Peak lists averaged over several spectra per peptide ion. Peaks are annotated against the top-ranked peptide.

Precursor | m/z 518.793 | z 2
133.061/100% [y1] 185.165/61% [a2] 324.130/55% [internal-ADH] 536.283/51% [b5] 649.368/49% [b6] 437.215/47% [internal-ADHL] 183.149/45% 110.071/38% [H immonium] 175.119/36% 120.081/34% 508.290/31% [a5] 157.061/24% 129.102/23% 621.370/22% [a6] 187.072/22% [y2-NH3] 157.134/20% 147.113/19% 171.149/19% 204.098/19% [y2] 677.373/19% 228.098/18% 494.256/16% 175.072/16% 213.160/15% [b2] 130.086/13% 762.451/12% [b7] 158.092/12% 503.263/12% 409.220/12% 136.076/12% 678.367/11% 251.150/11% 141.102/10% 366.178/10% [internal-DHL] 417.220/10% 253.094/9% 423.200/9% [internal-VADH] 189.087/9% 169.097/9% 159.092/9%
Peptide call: LVADHLIAAN (confidence 99%)
PTMs: none
Formula: C46H77N13O14
Theoretical neutral mass: 1035.5713 Da
Bonds covered: 6 of 9
From protein: Hydroxycarboxylate dehydrogenase B (hcxB, P30178)
Organism: Escherichia coli
Stretches of unproven order: L1-V2, A3-H5

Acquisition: Species sampled: Escherichia coli. Fragment ions were generated by HCD.